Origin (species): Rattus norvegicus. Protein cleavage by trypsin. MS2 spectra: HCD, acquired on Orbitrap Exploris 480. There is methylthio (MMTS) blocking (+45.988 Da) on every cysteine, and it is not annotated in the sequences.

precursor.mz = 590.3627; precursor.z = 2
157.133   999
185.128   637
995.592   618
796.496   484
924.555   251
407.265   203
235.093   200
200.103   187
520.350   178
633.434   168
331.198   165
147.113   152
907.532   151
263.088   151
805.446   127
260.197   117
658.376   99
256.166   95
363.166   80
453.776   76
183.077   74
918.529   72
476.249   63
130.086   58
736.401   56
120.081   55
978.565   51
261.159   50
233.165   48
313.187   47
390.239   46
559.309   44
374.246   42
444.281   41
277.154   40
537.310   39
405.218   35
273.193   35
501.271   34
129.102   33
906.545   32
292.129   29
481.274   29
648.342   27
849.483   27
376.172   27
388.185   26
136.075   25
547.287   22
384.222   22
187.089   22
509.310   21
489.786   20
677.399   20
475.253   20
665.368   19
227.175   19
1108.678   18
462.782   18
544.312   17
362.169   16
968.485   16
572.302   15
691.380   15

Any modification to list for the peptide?
Negative.

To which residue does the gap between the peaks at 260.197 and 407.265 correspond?
Peak-to-peak difference 147.068; matches phenylalanine (F), residue mass 147.068.

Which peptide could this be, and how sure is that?
ALAQYLLFLK
Reliability: confident

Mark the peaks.
Imm-F 120.08 | y1-H2O 129.10 | y1-NH3 130.09 | Imm-Y 136.08 | y1 147.11 | a2 157.13 | b2 185.13 | AQ internal 200.10 | LL internal 227.18 | LF-CO internal 233.17 | b3 256.17 | y2 260.20 | LF internal 261.16 | YL internal 277.15 | QY internal 292.13 | LAQ internal 313.19 | AQY internal 363.17 | LLF internal 374.25 | b4 384.22 | y3-NH3 390.24 | y3 407.27 | y7++ 462.78 | LAQY internal 476.25 | y8-NH3++ 489.79 | y4 520.35 | YLLF internal 537.31 | b5 547.29 | y5 633.43 | y6 796.50 | y7-NH3 907.53 | y7 924.56 | y8-NH3 978.57 | y8 995.59 | y9 1108.68
Likely co-fragmented peptide: CLLFVDIPSK, charge 2, m/z 590.81; its peaks: b2 263.09 | y3 331.20 | b3 376.17 | y4 444.28 | y5 559.31 | y6 658.38 | y7 805.45 | y8 918.53